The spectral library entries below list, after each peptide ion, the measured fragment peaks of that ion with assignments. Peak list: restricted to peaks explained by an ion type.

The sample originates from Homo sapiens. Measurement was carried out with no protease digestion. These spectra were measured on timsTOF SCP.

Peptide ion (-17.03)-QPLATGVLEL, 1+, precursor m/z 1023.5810
533.273; 100% = b_6-H2O
650.353; 81% = b_7
551.284; 64% = b_6
622.356; 54% = a_7
494.263; 50% = b_5
476.252; 39% = b_5-H2O
393.215; 32% = b_4
763.438; 22% = b_8
632.342; 16% = b_7-H2O
745.428; 9% = b_8-H2O
294.183; 6% = a_3
631.364; 6% = y_6
243.137; 6% = y_2-H2O
258.150; 5% = internal TGV
371.234; 5% = internal TGVL
365.219; 5% = a_4
1005.574; 5% = precursor-H2O
702.402; 5% = y_7
874.474; 3% = b_9-H2O
322.177; 3% = b_3
399.228; 3% = internal GVLE
530.318; 3% = y_5
P(correct): 99%

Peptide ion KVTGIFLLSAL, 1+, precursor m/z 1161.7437
759.478; 100% = b_7
872.564; 83% = b_8
471.330; 69% = a_5
646.393; 68% = b_6
731.482; 59% = a_7
499.324; 56% = b_5
844.564; 53% = a_8
618.400; 40% = a_6
959.599; 35% = b_9
419.233; 35% = internal TGIF
645.400; 20% = y_6-H2O
1030.641; 18% = b_10
386.242; 17% = b_4
431.268; 16% = internal GIFL
742.457; 14% = b_7-NH3
481.314; 11% = b_5-H2O
516.341; 10% = y_5
403.256; 10% = y_4
931.603; 8% = a_9
941.599; 7% = b_9-H2O
498.330; 7% = y_5-H2O
P(correct): 99%

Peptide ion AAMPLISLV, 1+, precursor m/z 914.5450
641.427; 100% = y_6
597.344; 50% = b_6
456.263; 49% = a_5
484.262; 42% = b_5
684.379; 23% = b_7
324.232; 23% = internal PLI
371.176; 20% = b_4
569.349; 20% = a_6
455.271; 18% = internal MPLI
411.266; 15% = internal PLIS
342.187; 13% = internal MPL
772.463; 11% = y_7
797.465; 10% = b_8
P(correct): 99%

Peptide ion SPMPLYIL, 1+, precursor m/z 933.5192
618.388; 100% = y_5
374.209; 57% = internal PLY
487.292; 50% = internal PLYI
661.342; 42% = a_6
689.332; 41% = b_6
526.271; 30% = b_5
498.275; 25% = a_5
802.420; 24% = b_7
413.185; 23% = b_4
408.253; 16% = y_3
505.249; 13% = internal MPLY
671.328; 11% = b_6-H2O
916.484; 10% = precursor-NH3
602.299; 10% = internal PMPLY
342.188; 8% = internal MPL
749.433; 4% = y_6
521.335; 4% = y_4
P(correct): 99%